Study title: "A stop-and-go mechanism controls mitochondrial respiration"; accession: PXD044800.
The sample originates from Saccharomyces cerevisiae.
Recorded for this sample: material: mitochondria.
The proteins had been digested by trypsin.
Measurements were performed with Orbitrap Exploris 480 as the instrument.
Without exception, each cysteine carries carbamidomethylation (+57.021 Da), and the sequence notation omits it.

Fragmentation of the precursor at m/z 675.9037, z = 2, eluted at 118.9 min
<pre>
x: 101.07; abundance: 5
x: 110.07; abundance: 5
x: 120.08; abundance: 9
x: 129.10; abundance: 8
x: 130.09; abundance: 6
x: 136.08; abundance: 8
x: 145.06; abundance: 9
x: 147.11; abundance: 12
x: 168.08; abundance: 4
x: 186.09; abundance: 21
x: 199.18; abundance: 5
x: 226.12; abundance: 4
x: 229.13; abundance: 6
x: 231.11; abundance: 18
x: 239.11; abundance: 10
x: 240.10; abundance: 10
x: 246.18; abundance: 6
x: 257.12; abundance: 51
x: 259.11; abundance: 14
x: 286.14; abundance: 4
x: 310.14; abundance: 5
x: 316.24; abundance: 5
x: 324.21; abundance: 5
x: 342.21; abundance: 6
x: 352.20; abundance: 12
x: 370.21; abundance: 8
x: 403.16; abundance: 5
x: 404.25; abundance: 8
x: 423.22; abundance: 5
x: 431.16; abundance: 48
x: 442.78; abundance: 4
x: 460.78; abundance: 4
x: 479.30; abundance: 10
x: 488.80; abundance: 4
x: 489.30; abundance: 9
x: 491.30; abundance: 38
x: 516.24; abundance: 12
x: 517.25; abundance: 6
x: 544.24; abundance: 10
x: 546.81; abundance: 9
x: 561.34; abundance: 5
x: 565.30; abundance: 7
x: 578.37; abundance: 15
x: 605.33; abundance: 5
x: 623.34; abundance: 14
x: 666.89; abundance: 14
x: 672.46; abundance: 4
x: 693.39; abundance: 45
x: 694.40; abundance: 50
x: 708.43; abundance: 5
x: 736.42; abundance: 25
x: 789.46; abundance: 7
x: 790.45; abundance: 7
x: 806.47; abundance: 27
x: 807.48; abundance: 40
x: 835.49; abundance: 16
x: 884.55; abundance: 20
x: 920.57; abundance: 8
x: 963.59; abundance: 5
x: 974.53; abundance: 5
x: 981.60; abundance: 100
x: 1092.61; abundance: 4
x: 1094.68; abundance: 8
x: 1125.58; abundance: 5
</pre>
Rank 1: QGALPPDLSLIVK 0.99
Modified residues: none | Share of listed intensity explained: 44% | Cleavages seen: 7 of 12 | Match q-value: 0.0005 | From protein: Cytochrome c1, heme protein, mitochondrial (CYT1, P07143) | Residues: 170-182 | Organism: Saccharomyces cerevisiae | Specificity: one end was not made by the enzyme | Order not fixed by the main ion series: Q1-G2, P6-D7, L8-I11
Peaks accounted for: y9 981.60 | b3 257.12 | y9^2 491.30 | b2 186.09 | y8 884.55 | internal PPDLSL 623.34 | parent-H2O^2 666.89 | y1 147.11 | b4-H2O 352.20 | b3-NH3 240.10 | b3-H2O 239.11 | b4 370.21 | y1-H2O 129.10 | y10 1094.68 | y2 246.18 | a4 342.21 | y1-NH3 130.09 | a3 229.13 | y9-H2O 963.59 | internal LPPD 423.22 | b10-H2O 974.53 | internal PPD 310.14 | a1 101.07 | y6 672.46 | b2-H2O 168.08 | y8^2 442.78